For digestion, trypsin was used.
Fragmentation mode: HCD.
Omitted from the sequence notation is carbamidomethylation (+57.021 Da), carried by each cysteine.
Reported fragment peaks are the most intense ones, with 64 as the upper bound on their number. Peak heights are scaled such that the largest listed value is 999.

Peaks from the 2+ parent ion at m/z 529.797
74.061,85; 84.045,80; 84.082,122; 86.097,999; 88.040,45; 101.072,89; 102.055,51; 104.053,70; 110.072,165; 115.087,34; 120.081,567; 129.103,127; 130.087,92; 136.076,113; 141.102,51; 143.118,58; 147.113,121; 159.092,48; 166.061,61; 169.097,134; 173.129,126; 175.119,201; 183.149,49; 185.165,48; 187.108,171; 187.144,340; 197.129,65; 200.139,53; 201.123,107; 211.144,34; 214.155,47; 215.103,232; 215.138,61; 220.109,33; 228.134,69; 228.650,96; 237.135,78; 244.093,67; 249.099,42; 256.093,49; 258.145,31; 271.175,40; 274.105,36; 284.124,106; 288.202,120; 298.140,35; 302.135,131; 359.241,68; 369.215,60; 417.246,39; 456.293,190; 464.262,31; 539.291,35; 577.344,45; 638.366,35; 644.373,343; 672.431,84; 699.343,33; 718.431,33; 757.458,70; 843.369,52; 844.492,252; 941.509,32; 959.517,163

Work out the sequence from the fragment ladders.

Precursor m/z 529.797, charge 2+, neutral mass 1057.579 Da.

Here is the y series, read from the C-terminus and starting from water plus a proton (19.018):
y1 175.119: +156.101 = R
y2 288.202: +113.083 = L/I
y3 417.246: +129.044 = E
y5 644.373: +227.127 = a gap that fits A + R, or L/I + N, or Q + V (order open)
y6 757.458: +113.085 = L/I
y7 844.492: +87.034 = S
y8 959.517: +115.025 = D
Taking the last y ion from MH+ leaves 99.07 = V

Take a proton (1.007) as the start and read the b series from the N-terminus:
b2 215.103: +214.096 = a gap that fits D + V (order open)
b3 302.135: +87.032 = S

Result: VDSL[227.127 Da]ELR, incomplete where a mass is shown. L = Leu or Ile.

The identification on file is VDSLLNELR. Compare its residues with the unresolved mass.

LN accounts for the 227.127 gap (calc. 227.127).
Its calculated mass is 1057.577 Da, and the precursor gives 1057.579.

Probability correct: 99%
Peak assignments:
175.12	y1+
288.20	y2+
417.25	y3+
644.37	y5+
757.46	y6+
844.49	y7+
959.52	y8+
215.10	b2+
302.14	b3+
271.18	y2-NH3+
941.51	y8-H2O+
284.12	b3-H2O+
187.11	a2+
173.13	internal SL-CO
200.14	internal LN-CO
201.12	internal SL
228.13	internal LN
244.09	internal NE
84.05	E-H2O immonium
86.10	L/I immonium
88.04	D immonium
102.06	E immonium